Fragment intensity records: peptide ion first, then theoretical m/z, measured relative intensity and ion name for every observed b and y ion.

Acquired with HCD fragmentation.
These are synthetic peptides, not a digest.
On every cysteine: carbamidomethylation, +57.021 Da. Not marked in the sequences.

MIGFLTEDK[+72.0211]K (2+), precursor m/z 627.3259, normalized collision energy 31
147.113, 100 = y1
245.132, 23 = b2
302.153, 21 = b3
347.229, 36 = y2
403.219, 2 = y6^2
449.222, 5 = b4
476.753, 1 = y7^2
562.306, 2 = b5
591.298, 18 = y4
663.353, 1 = b6
692.346, 34 = y5
805.430, 31 = y6
952.499, 6 = y7
1009.520, 59 = y8
1122.604, 12 = y9

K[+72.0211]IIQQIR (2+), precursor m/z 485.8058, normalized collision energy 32
175.119, 72 = y1
278.179, 1 = b4^2
288.203, 100 = y2
314.207, 20 = b2
329.206, 1 = y5^2
342.208, 2 = b5^2
385.748, 3 = y6^2
416.262, 12 = y3
427.292, 9 = b3
544.320, 27 = y4
555.350, 1 = b4
657.404, 83 = y5
683.409, 1 = b5
770.488, 32 = y6

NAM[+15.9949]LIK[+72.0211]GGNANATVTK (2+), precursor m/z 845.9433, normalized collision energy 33
147.113, 17 = y1
186.087, 14 = b2
248.160, 16 = y2
333.123, 100 = b3
347.229, 10 = y3
446.207, 45 = b4
448.277, 9 = y4
519.314, 10 = y5
559.291, 9 = b5
633.357, 10 = y6
704.394, 9 = y7
875.458, 12 = y9
932.480, 84 = y10
1132.596, 78 = y11
1245.680, 26 = y12
1358.764, 13 = y13

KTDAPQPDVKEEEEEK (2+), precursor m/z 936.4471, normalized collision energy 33
147.113, 8 = y1
230.150, 6 = b2
276.155, 15 = y2
345.177, 20 = b3
405.198, 9 = y3
416.214, 35 = b4
510.248, 1 = y8^2
513.267, 3 = b5
534.241, 12 = y4
605.309, 1 = b11^2
616.288, 8 = y10^2
641.325, 30 = b6
663.283, 13 = y5
669.830, 2 = b12^2
680.317, 4 = y11^2
728.844, 14 = y12^2
734.352, 1 = b13^2
764.362, 17 = y13^2
792.326, 17 = y6
798.873, 5 = b14^2
821.876, 4 = y14^2
853.405, 17 = b8
863.394, 11 = b15^2
872.400, 21 = y15^2
920.421, 25 = y7
952.473, 12 = b9
1019.489, 31 = y8
1080.568, 6 = b10
1134.516, 8 = y9
1209.611, 6 = b11
1231.569, 100 = y10
1338.654, 6 = b12
1359.627, 4 = y11
1456.680, 74 = y12
1467.696, 8 = b13
1527.717, 15 = y13
1596.739, 8 = b14
1642.744, 5 = y14
1725.781, 2 = b15
1743.792, 5 = y15

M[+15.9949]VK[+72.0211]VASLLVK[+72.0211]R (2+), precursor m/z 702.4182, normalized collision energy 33
175.119, 19 = y1
247.111, 12 = b2
375.235, 9 = y2
447.227, 65 = b3
474.303, 11 = y3
546.296, 6 = b4
587.388, 16 = y4
617.333, 3 = b5
700.472, 11 = y5
787.504, 39 = y6
858.541, 100 = y7
957.609, 80 = y8
1157.725, 59 = y9
1256.794, 6 = y10

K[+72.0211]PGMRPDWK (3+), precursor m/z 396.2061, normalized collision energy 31
147.113, 45 = y1
224.613, 2 = y3^2
243.623, 1 = b4^2
298.176, 14 = b2
321.673, 2 = b5^2
333.192, 100 = y2
351.190, 1 = y5^2
355.198, 7 = b3
416.710, 1 = y6^2
427.713, 37 = b7^2
445.221, 23 = y7^2
486.238, 3 = b4
493.747, 97 = y8^2
520.753, 4 = b8^2
545.272, 6 = y4
642.339, 1 = b5
701.373, 1 = y5
832.413, 2 = y6
854.419, 5 = b7
889.435, 11 = y7

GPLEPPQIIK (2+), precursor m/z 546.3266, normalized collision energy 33
147.113, 6 = y1
155.081, 41 = b2
260.197, 4 = y2
268.166, 17 = b3
348.226, 4 = y6^2
373.281, 3 = y3
397.208, 9 = b4
494.261, 7 = b5
501.340, 2 = y4
517.816, 1 = y9^2
598.392, 12 = y5
695.445, 100 = y6
719.372, 1 = b7
824.488, 11 = y7
832.456, 1 = b8
937.572, 8 = y8

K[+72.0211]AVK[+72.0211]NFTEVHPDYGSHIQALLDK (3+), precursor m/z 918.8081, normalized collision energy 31
147.113, 13 = y1
262.140, 18 = y2
272.160, 95 = b2
371.229, 100 = b3
375.224, 17 = y3
467.256, 1 = b7^2
488.308, 11 = y4
541.304, 2 = y10^2
559.345, 17 = y5
571.345, 13 = b4
622.835, 5 = y11^2
649.841, 3 = b10^2
680.349, 1 = y12^2
685.388, 5 = b5
687.404, 13 = y6
728.875, 14 = y13^2
755.880, 1 = b12^2
797.405, 13 = y14^2
800.488, 3 = y7
832.456, 3 = b6
846.939, 4 = y15^2
909.439, 11 = b15^2
911.460, 7 = y16^2
933.504, 1 = b7
937.547, 4 = y8
961.984, 10 = y17^2
977.968, 1 = b16^2
1024.579, 3 = y9
1034.510, 4 = b17^2
1035.518, 22 = y18^2
1062.547, 6 = b8
1081.600, 6 = y10
1092.540, 21 = y19^2
1098.540, 14 = b18^2
1134.058, 1 = b19^2
1161.615, 5 = b9
1190.600, 3 = b20^2
1192.598, 17 = y20^2
1242.132, 29 = y21^2
1244.663, 12 = y11
1247.142, 1 = b21^2
1277.651, 12 = y22^2
1298.674, 4 = b10
1304.656, 1 = b22^2
1359.690, 3 = y12
1395.727, 1 = b11
1456.743, 43 = y13
1593.802, 7 = y14
1821.913, 1 = y16

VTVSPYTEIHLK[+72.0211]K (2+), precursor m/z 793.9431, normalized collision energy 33
147.113, 10 = y1
201.123, 49 = b2
300.192, 13 = b3
347.229, 22 = y2
387.224, 9 = b4
460.313, 15 = y3
470.777, 3 = y7^2
484.277, 2 = b5
552.308, 7 = y8^2
597.372, 39 = y4
600.835, 44 = y9^2
644.351, 25 = y10^2
693.885, 3 = y11^2
710.456, 19 = y5
839.499, 16 = y6
940.546, 36 = y7
990.514, 3 = b9
1103.609, 24 = y8
1127.573, 4 = b10
1200.662, 100 = y9
1240.657, 5 = b11
1287.694, 39 = y10
1386.763, 14 = y11

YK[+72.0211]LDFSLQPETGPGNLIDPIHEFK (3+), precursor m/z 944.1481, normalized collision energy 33
147.113, 14 = y1
294.181, 13 = y2
364.187, 52 = b2
423.224, 6 = y3
477.271, 11 = b3
560.283, 28 = y4
592.298, 12 = b4
647.322, 8 = b10^2
690.370, 6 = y12^2
718.880, 4 = y13^2
739.366, 9 = b5
769.404, 6 = y14^2
770.420, 100 = y6
826.398, 12 = b6
882.452, 27 = y16^2
885.446, 29 = y7
939.482, 7 = b7
973.499, 3 = b17^2
998.531, 27 = y8
1067.541, 17 = b8
1111.615, 13 = y9
1204.610, 4 = b21^2
1225.658, 8 = y10
1282.679, 8 = y11
1293.636, 71 = b10
1379.732, 26 = y12
1436.753, 22 = y13
1537.801, 12 = y14
1763.896, 29 = y16

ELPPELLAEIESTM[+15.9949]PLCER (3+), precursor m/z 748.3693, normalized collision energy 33
175.119, 100 = y1
243.134, 69 = b2
340.187, 27 = b3
437.239, 43 = b4
863.487, 71 = b8
992.530, 37 = b9

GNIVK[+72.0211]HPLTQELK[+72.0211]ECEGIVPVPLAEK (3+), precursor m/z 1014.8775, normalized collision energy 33
147.113, 6 = y1
172.072, 5 = b2
276.155, 3 = y2
285.156, 7 = b3
347.193, 16 = y3
384.224, 3 = b4
460.277, 5 = y4
557.329, 100 = y5
584.340, 3 = b5
645.346, 3 = b11^2
656.398, 5 = y6
721.399, 19 = b6
753.451, 74 = y7
801.946, 2 = b13^2
852.519, 34 = y8
931.536, 6 = b8
965.603, 4 = y9
1022.624, 21 = y10
1032.584, 5 = b9
1151.667, 8 = y11
1160.642, 5 = b10
1289.685, 14 = b11
1402.769, 17 = b12
1602.885, 9 = b13
1731.928, 7 = b14

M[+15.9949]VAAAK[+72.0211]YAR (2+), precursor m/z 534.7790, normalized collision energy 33
175.119, 7 = y1
246.156, 3 = y2
247.111, 21 = b2
305.171, 1 = y4^2
318.148, 18 = b3
340.690, 1 = y5^2
376.208, 1 = y6^2
389.185, 2 = b4
409.219, 9 = y3
411.727, 1 = y7^2
412.205, 1 = b7^2
460.222, 1 = b5
609.336, 14 = y4
680.373, 25 = y5
751.410, 46 = y6
822.447, 100 = y7
921.515, 9 = y8

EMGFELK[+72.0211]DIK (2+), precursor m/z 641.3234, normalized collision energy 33
147.113, 80 = y1
260.197, 19 = y2
261.090, 10 = b2
375.224, 100 = y3
575.340, 19 = y4
688.424, 10 = y5
817.467, 15 = y6
1021.556, 23 = y8